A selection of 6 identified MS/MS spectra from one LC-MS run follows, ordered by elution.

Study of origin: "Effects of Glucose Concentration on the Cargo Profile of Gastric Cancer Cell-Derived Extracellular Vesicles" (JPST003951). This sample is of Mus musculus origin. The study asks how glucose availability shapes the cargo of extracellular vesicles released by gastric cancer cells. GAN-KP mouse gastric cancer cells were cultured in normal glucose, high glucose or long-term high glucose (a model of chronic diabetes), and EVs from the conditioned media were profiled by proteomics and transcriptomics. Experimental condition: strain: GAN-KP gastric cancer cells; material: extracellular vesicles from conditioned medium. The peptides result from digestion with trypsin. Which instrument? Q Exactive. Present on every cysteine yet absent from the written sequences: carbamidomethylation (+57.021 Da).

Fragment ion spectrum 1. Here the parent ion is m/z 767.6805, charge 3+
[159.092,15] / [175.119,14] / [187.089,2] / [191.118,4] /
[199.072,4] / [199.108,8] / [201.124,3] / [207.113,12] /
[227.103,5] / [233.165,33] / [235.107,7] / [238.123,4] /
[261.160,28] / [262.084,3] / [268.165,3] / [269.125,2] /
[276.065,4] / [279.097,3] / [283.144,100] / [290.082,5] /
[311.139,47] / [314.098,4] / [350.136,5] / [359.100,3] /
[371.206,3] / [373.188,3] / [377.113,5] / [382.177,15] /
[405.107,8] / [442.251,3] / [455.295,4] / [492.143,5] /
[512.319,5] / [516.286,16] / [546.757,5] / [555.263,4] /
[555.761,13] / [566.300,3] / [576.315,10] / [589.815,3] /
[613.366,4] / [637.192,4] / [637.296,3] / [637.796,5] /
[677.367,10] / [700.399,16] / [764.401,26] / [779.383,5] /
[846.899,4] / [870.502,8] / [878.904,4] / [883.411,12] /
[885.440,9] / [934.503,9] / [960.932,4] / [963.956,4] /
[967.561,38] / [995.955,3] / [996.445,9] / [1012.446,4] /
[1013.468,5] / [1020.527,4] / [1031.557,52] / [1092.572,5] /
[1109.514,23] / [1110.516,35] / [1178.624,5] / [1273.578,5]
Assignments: 201.124: internal IS, 207.113: internal AY-CO, 235.107: internal AY, 262.084: internal CE-CO, 268.165: internal PGI, 276.065: internal DC, 279.097: internal YD, 283.144: a2, 290.082: internal CE, 311.139: b2, 350.136: internal AYD, 359.100: internal CES-H2O, 373.188: internal PM(+15.99)K, 377.113: internal CES, 382.177: b3, 405.107: internal DCE, 455.295: y4-CH4SO, 492.143: internal DCES, 512.319: y5-CH4SO, 516.286: y10²⁺, 576.315: y5, 589.815: y11²⁺, 613.366: y6-CH4SO, 677.367: y6, 700.399: y7-CH4SO, 764.401: y7, 846.899: y16-CH4SO²⁺, 870.502: y9-CH4SO, 878.904: y16²⁺, 934.503: y9, 963.956: y18-CH4SO²⁺, 967.561: y10-CH4SO, 995.955: y18²⁺, 1031.557: y10, 1178.624: y11
Best match: YFAYDCESSFPGISTGPM(+15.99)KK [90%]
Precursor error: +2.9 ppm
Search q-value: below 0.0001
Neutral mass: 2300.020 Da

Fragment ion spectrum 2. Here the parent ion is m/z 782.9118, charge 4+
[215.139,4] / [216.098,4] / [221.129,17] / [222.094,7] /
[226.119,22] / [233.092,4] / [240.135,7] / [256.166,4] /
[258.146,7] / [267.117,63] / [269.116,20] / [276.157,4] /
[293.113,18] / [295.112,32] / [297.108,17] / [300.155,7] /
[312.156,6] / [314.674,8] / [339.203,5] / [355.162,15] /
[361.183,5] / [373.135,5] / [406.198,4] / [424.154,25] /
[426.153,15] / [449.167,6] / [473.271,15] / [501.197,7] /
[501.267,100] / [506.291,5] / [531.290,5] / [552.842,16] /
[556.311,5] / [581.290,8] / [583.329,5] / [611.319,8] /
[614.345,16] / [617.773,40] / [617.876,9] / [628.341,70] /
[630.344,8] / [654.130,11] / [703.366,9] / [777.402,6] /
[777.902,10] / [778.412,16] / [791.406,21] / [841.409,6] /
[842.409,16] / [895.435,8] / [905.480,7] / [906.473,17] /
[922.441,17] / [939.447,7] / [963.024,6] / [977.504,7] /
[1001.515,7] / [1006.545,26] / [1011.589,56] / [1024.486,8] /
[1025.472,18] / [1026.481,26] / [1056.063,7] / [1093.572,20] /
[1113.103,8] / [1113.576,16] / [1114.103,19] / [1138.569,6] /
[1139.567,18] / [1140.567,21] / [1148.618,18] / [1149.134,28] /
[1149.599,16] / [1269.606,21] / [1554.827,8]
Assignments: 583.329: y5, 611.319: y12²⁺, 777.902: y15²⁺, 778.412: parent-H2O⁴⁺, 906.473: y17²⁺, 963.024: y18²⁺, 1006.545: y19²⁺, 1056.063: y20²⁺, 1093.572: y11, 1113.103: y21²⁺, 1148.618: y22²⁺, 1554.827: y15
Best match: SIFGEDALANVSIEKPVHQGPDAAVTGHIR [90%]
Precursor error: +4.2 ppm
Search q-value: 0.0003
Neutral mass: 3127.618 Da

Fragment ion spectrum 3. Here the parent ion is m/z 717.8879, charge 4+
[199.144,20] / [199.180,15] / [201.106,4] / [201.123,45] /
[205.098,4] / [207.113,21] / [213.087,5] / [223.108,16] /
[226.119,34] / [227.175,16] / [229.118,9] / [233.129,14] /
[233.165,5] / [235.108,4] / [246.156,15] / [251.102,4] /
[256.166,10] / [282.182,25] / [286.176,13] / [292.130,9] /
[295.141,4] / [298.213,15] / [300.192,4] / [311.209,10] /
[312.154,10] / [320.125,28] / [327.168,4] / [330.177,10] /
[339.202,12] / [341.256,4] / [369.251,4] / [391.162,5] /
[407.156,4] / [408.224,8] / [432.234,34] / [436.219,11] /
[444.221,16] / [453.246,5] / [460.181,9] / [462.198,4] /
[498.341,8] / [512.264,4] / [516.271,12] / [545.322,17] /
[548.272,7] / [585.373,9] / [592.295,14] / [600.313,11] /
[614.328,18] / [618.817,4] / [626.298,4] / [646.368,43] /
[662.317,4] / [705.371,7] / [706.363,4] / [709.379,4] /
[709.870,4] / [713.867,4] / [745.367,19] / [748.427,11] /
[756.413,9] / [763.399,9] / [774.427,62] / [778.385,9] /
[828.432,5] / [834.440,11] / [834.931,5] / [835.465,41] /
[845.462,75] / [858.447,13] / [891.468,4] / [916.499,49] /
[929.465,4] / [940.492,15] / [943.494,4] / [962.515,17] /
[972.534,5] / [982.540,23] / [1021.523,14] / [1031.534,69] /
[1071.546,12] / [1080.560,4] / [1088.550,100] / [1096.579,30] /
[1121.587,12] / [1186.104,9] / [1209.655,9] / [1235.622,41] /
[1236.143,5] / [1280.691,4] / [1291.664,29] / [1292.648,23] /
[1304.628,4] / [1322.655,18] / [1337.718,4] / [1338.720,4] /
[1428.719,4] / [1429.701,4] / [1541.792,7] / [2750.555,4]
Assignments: 201.123: b2, 282.182: b3-H2O, 286.176: internal SVV, 298.213: internal VVV, 300.192: b3, 327.168: internal PTQ, 408.224: y7-H2O²⁺, 516.271: y9²⁺, 592.295: y5, 705.371: y6, 972.534: b9-H2O, 1021.523: y17²⁺, 1031.534: y9, 1121.587: y19²⁺, 1186.104: y20²⁺, 1235.622: y21²⁺, 1291.664: y11, 1428.719: y12, 1541.792: y13
Best match: ISVVVETVYTHVLHPYPTQITQSEK [99%]
Precursor error: +5.4 ppm
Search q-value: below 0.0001
Neutral mass: 2867.522 Da

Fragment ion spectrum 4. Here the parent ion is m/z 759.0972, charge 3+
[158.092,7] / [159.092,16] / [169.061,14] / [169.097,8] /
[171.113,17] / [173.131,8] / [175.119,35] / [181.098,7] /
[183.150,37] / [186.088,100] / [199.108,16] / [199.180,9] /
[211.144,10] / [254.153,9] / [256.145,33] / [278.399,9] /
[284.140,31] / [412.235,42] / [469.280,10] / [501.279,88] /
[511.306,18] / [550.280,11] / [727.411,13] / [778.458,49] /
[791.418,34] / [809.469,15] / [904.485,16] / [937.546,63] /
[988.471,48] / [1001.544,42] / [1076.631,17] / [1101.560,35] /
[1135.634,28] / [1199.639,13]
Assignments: 158.092: a2, 159.092: immonium W, 169.061: b2-NH3, 171.113: internal GL, 175.119: y1, 181.098: internal PT-H2O, 183.150: internal IP-CO, 186.088: b2, 199.108: internal PT, 211.144: internal IP, 254.153: internal VPG, 256.145: internal PW-CO, 284.140: internal PW, 412.235: internal PWK, 469.280: y8-CH4SO²⁺, 501.279: y8²⁺, 511.306: internal PWKV, 727.411: y6-CH4SO, 791.418: y6, 809.469: b7, 904.485: y7, 937.546: y8-CH4SO, 1001.544: y8, 1076.631: b10, 1199.639: y10
Best match: ANIPWKVPGLPTPIENM(+15.99)ILR [90%]
Precursor error: +6.1 ppm
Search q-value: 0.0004
Neutral mass: 2274.270 Da

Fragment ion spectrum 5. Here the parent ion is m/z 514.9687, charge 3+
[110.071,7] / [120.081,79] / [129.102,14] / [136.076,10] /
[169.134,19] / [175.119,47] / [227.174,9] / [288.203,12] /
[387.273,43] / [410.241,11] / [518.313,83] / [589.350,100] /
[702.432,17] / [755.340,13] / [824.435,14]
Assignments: 120.081: immonium F, 175.119: y1, 288.203: y2, 387.273: y3, 410.241: internal PVGGV, 518.313: y4, 589.350: y5, 702.432: y6, 824.435: b9-NH3
Best match: LGPVGGVFNLAMVLR [90%]
Precursor error: +5.9 ppm
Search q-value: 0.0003
Neutral mass: 1541.884 Da

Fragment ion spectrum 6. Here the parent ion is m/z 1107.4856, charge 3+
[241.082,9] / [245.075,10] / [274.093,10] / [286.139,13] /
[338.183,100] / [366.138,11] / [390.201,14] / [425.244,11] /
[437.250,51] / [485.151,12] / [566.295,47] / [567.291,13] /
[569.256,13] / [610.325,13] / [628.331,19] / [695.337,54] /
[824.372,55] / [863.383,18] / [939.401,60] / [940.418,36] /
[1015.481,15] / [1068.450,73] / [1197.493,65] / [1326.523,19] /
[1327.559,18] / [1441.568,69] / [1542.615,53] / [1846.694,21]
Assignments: 245.075: internal DE, 286.139: internal LGD, 338.183: y2, 390.201: internal EFI, 437.250: y3, 566.295: y4, 610.325: b7-H2O, 628.331: b7, 695.337: y5, 824.372: y6, 939.401: y7, 1015.481: b10-H2O, 1068.450: y8, 1197.493: y9, 1326.523: y10, 1441.568: y11, 1542.615: y12
Best match: GLLGDATEEFIESLDSTTDEEEDEEEVYR [90%]
Precursor error: +2.6 ppm
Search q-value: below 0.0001
Neutral mass: 3319.435 Da